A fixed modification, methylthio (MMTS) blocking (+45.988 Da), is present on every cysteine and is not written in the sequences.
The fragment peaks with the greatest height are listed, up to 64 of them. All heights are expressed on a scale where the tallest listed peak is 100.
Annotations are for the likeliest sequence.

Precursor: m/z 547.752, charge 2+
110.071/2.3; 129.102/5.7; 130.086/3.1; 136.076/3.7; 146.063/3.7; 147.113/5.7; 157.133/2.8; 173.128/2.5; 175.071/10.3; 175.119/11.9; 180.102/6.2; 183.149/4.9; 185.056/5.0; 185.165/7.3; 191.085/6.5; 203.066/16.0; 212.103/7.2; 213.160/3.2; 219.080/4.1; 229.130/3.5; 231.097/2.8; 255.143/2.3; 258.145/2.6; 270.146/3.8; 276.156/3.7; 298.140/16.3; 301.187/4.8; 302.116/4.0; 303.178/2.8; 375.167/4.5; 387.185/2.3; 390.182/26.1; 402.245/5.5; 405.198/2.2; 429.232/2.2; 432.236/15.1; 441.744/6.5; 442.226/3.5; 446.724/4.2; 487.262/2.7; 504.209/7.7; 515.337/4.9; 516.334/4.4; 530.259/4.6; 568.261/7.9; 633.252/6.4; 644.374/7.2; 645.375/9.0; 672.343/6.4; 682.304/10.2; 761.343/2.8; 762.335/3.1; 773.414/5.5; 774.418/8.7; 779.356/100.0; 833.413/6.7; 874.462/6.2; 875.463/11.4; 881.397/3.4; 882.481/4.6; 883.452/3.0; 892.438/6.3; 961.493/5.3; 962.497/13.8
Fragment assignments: 147.113 (y1) | 276.156 (y2) | 405.198 (y3) | 568.261 (y4) | 682.304 (y5) | 779.356 (y6) | 390.182 (y6++) | 892.438 (y7) | 446.724 (y7++) | 203.066 (b2) | 129.102 (y1-H2O) | 130.086 (y1-NH3) | 258.145 (y2-H2O) | 387.185 (y3-H2O) | 761.343 (y6-H2O) | 762.335 (y6-NH3) | 185.056 (b2-H2O) | 298.140 (b3-H2O) | 175.071 (a2) | 212.103 (int PN) | 375.167 (int PNY) | 504.209 (int PNYE) | 633.252 (int PNYEE) | 136.076 (imm Y)
Best candidate: DSLPNYEEK - almost certain, 99%
Modified residues: none
Monoisotopic mass: 1093.4928 Da
Matched intensity: 54%
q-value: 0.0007

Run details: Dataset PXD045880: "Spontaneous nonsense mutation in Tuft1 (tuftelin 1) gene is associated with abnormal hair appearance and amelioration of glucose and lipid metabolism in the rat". Taxon: Rattus norvegicus. Sample details: strain: BXH6 recombinant inbred; material: liver; genotype: Tuft1 nonsense mutant. Proteins were subjected to digestion with trypsin. Acquisition details: instrument Orbitrap Exploris 480, fragmentation HCD.